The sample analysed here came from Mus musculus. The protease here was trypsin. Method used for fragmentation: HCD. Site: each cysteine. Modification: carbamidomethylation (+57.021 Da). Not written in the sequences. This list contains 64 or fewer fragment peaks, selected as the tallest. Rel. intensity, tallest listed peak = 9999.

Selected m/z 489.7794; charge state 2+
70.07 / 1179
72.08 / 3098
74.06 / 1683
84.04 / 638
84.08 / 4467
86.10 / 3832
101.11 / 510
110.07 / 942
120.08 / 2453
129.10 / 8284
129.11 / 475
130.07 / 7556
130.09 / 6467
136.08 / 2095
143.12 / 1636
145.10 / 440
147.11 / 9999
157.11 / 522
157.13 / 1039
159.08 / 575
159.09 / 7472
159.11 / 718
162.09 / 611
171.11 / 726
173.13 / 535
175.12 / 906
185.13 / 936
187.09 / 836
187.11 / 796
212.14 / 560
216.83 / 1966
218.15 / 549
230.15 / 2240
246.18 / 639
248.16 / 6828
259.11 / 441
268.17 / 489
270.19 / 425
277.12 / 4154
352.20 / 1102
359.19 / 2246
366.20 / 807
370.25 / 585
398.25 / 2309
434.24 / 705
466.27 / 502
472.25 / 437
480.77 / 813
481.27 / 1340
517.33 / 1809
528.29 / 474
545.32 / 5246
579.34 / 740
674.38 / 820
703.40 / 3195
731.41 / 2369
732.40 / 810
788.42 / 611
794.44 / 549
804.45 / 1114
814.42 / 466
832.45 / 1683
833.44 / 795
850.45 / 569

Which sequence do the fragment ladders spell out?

The precursor ion (m/z 489.7794, charge 2+) has a neutral mass of 977.544 Da.

The y series is read from the C-terminus and starts from water plus a proton (19.018):
y1 147.11: +128.09 = K
y2 248.16: +101.05 = T
y3 434.24: +186.08 = W
How far from the last y ion to MH+? 544.31 = residues not identified by this step

b series read N-terminus first; origin at a proton (1.007):
b2 270.19: +269.18 = tentatively L/I + R, order unknown
b3 398.25: +128.06 = Q
b4 545.32: +147.07 = F
b5 731.41: +186.09 = W
b6 832.45: +101.04 = T
The last b ion falls 128.09 short of MH+ minus water, which corresponds to K

Together the steps give [gap 269.18]QFWTK, with each open stretch written as its mass.

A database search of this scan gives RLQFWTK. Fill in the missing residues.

Gap 269.18 -> RL (269.185)
The whole peptide comes to 977.545 Da, against 977.544 measured.

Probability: 99%
Assignments: imm T at 74.06, imm Q-17 at 84.04, imm K-17 at 84.08, imm L/I at 86.10, imm K at 101.11, imm F at 120.08, y1-18 at 129.10, a1 at 129.11, y1-17 at 130.09, y1 at 147.11, imm W at 159.09, y2-18 at 230.15, y2 at 248.16, b2 at 270.19, b5^2+ at 366.20, a3 at 370.25, b3 at 398.25, y3 at 434.24, precursor-18^2+ at 480.77, precursor-17^2+ at 481.27, a4 at 517.33, b4-17 at 528.29, b4 at 545.32, b5 at 731.41, a6 at 804.45, b6 at 832.45